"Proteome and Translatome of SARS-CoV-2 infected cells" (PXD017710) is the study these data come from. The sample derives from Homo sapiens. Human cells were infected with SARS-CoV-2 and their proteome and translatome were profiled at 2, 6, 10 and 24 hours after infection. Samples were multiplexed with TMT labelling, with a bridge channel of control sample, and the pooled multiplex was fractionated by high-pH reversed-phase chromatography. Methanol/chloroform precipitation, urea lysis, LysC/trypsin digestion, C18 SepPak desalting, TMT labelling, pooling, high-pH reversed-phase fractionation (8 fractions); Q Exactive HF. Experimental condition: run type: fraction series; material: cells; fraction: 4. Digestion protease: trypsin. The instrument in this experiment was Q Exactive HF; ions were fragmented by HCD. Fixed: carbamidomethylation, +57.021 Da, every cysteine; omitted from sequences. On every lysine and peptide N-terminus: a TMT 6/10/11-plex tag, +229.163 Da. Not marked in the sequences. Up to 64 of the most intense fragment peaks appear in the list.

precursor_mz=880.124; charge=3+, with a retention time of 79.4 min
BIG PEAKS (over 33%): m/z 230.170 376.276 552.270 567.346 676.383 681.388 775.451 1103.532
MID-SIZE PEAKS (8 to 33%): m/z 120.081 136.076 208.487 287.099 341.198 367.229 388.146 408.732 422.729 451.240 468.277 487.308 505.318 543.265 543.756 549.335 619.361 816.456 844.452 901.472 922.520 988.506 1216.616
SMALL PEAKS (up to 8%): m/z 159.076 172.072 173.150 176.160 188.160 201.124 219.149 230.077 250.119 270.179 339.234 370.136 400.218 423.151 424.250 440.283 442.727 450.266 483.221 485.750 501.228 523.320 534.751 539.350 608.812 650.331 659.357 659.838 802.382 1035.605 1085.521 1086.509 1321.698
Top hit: HTVNYGSDLTGGGDLFVGNEK 99%
Modified residues: only the fixed ones | Monoisotopic mass: 2637.3440 Da | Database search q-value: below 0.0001 | Protein: Keratin, type I cytoskeletal 20 (KRT20, P35900) | Position in protein: 51-71 | Precursor neutral mass: 2637.350 Da
Matched peaks:
immonium F 120.08
immonium Y 136.08
int. TG 159.08
int. GN 172.07
int. TV 201.12
int. GGD 230.08
intact tag 230.17
int. GGGD 287.10
a1 339.23
b4^2+ 341.20
b1 367.23
y1 376.28
b5^2+ 422.73
int. YGSD 423.15
a2 440.28
b6-NH3^2+ 442.73
b2-H2O 450.27
b6^2+ 451.24
b2 468.28
b7-H2O^2+ 485.75
y2-H2O 487.31
y2 505.32
a3 539.35
b8-H2O^2+ 543.27
b8-NH3^2+ 543.76
b3-H2O 549.34
b8^2+ 552.27
b3 567.35
b9^2+ 608.81
y3 619.36
b10-H2O^2+ 650.33
y4-NH3 659.36
y4 676.38
b4 681.39
y5 775.45
b14^2+ 802.38
a5 816.46
b5 844.45
b6 901.47
y6 922.52
b7 988.51
y7 1035.61
b8-H2O 1085.52
b8-NH3 1086.51
b8 1103.53
b9 1216.62
y11 1321.70